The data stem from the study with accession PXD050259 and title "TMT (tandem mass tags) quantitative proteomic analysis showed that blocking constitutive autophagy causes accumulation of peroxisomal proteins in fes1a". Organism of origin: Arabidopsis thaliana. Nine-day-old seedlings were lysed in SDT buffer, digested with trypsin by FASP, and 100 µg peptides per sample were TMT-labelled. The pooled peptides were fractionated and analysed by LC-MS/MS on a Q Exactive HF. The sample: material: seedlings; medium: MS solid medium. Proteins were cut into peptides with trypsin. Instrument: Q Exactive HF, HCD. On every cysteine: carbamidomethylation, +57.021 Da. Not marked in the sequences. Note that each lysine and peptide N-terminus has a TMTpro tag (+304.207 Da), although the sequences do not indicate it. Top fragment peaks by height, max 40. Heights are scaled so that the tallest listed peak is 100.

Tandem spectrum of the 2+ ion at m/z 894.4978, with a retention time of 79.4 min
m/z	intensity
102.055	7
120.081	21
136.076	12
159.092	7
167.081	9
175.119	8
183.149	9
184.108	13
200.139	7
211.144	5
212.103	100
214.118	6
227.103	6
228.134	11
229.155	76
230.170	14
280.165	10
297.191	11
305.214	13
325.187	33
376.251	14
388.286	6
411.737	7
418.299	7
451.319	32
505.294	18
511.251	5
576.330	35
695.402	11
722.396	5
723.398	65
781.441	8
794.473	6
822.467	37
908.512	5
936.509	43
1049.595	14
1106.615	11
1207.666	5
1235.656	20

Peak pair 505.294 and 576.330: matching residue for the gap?
The step is 71.036; alanine (A) has residue mass 71.037 and matches it.

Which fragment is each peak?
y2 229.16
b1 376.25
b2 505.29
b3 576.33
b4 723.40
b5 822.47
b6 936.51
b7 1049.60
b8 1106.62
b9 1235.66
y2-H2O 211.14
a4 695.40
a5 794.47
a6 908.51
a9 1207.67
PN-CO internal 184.11
NL-CO internal 200.14
PN internal 212.10
VN internal 214.12
EP internal 227.10
NL internal 228.13
PNI internal 325.19
E immonium 102.06
F immonium 120.08
intact tag 305.21

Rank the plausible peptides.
{"AEAFVNLGEPNIPI": "99%"}